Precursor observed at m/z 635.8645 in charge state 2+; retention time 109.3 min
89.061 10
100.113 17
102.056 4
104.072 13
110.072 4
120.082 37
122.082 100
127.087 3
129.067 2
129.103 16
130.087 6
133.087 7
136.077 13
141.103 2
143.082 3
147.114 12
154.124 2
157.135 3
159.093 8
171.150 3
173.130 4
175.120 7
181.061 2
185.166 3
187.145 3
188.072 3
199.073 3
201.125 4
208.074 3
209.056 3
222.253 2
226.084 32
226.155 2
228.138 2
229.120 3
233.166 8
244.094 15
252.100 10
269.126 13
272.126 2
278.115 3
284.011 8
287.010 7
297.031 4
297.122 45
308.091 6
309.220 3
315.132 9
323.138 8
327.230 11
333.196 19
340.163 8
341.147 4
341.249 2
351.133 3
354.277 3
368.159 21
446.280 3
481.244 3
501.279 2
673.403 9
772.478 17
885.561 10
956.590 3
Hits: {"ENAALVNLLWK": 0.99}
Modifications: none
Formula: C59H95N15O16
Calculated monoisotopic mass: 1269.7081 Da
Precursor mass error: +5.0 ppm
Bond coverage: 8 of 10
What each peak is: b3-18 at 297.122, b2-18 at 226.084, b4-18 at 368.159, y2 at 333.196, y6 at 772.478, y1-18 at 129.103, b2 at 244.094, y1 at 147.114, y7 at 885.561, b3 at 315.132, y5 at 673.403, immonium W at 159.093, y1-17 at 130.087, a1 at 102.056, b5-18 at 481.244, y8 at 956.590, y3 at 446.280

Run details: Species in the dataset: Ixodes scapularis and Oryctolagus cuniculus. Laser-captured cement from skin cryosections extracted in urea buffer, reduced (TCEP), alkylated (iodoacetamide), trypsin-digested in solution; nanoflow reversed-phase C18 LC-MS/MS on Easy NanoLC II with Q Exactive, searched against tick and rabbit proteins. Sample details: extract: urea protein extract, trypsin digest. The sample was digested using trypsin. Acquisition was done on Q Exactive HF.